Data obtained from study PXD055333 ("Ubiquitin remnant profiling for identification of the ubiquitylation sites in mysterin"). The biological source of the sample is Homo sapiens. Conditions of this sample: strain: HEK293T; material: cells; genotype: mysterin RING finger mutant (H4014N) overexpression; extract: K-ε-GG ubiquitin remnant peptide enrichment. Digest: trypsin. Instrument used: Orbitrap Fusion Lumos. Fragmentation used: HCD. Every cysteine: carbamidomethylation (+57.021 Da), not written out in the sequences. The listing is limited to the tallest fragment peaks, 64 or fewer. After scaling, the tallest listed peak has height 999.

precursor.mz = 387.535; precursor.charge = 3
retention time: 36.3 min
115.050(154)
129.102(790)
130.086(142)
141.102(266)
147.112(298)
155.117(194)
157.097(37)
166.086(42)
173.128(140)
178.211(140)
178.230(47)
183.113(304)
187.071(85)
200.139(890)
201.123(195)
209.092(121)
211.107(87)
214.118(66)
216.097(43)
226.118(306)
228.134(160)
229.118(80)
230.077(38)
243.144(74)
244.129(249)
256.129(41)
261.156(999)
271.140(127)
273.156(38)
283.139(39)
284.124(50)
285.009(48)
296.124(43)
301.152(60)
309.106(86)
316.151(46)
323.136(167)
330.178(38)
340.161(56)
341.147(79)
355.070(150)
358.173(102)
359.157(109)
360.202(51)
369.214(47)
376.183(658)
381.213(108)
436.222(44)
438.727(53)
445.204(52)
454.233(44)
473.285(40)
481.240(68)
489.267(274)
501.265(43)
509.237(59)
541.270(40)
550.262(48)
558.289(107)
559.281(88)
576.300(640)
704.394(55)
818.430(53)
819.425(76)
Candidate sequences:
1) NLDK(+114.04)SIDNK - 0.99
PTMs: a diglycine remnant of ubiquitin on K4; Theoretical neutral mass: 1159.5833 Da; Bond coverage: 7 of 8; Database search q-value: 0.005; Stretches of unproven order: N1-L2
Peak identities:
147.112 y1
261.156 y2
376.183 y3
489.267 y4
576.300 y5
818.430 y6
228.134 b2
129.102 y1-H2O
130.086 y1-NH3
243.144 y2-H2O
244.129 y2-NH3
358.173 y3-H2O
359.157 y3-NH3
558.289 y5-H2O
211.107 b2-NH3
200.139 a2
173.128 int(SI-CO)
183.113 int(SI-H2O)
201.123 int(SI)
229.118 int(LD)
230.077 int(DN)
316.151 int(SID)
330.178 int(K(+114.04)S)
445.204 int(DK(+114.04)S)